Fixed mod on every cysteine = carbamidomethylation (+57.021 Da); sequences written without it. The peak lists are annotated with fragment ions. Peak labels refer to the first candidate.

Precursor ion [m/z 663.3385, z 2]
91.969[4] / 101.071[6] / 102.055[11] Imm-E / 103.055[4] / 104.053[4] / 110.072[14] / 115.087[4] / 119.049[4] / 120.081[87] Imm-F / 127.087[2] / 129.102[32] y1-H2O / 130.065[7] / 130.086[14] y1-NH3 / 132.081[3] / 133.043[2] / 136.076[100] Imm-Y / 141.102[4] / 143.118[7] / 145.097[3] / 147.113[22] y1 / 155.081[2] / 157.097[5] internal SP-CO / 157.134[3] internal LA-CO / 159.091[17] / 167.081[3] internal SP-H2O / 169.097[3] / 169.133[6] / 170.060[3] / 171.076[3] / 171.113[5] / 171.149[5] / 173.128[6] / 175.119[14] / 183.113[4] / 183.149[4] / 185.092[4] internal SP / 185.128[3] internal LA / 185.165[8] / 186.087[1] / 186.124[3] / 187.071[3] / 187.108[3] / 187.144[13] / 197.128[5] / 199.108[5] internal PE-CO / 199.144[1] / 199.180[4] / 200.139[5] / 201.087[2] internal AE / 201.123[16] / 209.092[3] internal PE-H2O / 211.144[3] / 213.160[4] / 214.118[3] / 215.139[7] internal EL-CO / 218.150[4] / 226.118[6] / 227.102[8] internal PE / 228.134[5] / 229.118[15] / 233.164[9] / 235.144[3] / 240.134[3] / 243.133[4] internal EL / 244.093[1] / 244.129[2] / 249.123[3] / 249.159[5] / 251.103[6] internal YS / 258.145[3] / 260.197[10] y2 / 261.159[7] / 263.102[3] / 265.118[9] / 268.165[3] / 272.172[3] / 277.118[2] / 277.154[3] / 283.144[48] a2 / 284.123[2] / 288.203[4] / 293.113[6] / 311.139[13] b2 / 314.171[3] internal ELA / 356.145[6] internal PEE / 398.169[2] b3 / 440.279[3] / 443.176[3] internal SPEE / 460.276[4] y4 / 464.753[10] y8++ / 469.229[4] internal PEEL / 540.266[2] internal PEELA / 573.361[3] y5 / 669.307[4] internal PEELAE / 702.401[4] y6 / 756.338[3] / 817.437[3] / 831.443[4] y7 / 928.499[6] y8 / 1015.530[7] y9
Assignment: FYSPEELAEIK, 0.99
Calculated monoisotopic mass: 1324.6551 Da
Error: +5.6 ppm
Bonds covered: 8 of 10
Residues the ladder does not order: F1-Y2, A8-E9

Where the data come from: Proteolytic enzyme: trypsin. Acquisition: HCD on Q Exactive.